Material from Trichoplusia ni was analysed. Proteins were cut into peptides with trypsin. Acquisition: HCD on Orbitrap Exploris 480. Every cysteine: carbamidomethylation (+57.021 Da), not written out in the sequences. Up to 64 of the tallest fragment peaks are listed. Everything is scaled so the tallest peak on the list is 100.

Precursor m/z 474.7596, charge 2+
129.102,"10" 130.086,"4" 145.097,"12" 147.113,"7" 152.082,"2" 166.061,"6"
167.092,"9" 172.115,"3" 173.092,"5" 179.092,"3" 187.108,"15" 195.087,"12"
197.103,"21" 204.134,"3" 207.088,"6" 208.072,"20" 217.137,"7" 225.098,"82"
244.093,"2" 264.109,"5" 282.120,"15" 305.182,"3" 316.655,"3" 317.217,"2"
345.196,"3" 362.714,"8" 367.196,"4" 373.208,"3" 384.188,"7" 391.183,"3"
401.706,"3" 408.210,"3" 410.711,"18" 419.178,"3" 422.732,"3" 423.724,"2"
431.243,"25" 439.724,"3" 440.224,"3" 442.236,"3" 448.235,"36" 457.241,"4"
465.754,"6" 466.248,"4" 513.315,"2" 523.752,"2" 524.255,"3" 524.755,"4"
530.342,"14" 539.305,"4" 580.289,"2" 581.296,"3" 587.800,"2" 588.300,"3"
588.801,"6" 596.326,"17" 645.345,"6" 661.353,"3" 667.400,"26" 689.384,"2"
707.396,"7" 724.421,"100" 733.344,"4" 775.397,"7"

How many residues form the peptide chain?
9 amino acid residues.

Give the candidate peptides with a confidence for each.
{"SHGHGRIGK": "99%"}

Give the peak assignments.
y1+ (147.113) | y2+ (204.134) | y3+ (317.217) | y5+ (530.342) | y6+ (667.400) | y7+ (724.421) | y7++ (362.714) | y8++ (431.243) | b2+ (225.098) | b3+ (282.120) | b4+ (419.178) | b6++ (316.655) | b8++ (401.706) | y1-H2O+ (129.102) | y1-NH3+ (130.086) | y2-NH3+ (187.108) | y5-NH3+ (513.315) | y7-NH3+ (707.396) | y8-NH3++ (422.732) | b2-H2O+ (207.088) | b3-H2O+ (264.109) | a2+ (197.103) | a4+ (391.183) | p-H2O++ (465.754) | p-NH3++ (466.248) | internal HG-CO (167.092) | internal HG (195.087) | internal GHGR (408.210)

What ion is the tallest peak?
The peak at m/z 724.421 is y7+: the last 7 residues (GHGRIGK), charge 1+.

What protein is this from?
Large ribosomal subunit protein uL15 (LOC113508582, A0A7E5X521), residues 16 to 24.

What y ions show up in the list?
y1, y2, y3, y5, y6, y7 and y8.

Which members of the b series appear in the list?
b2, b3, b4, b6 and b8.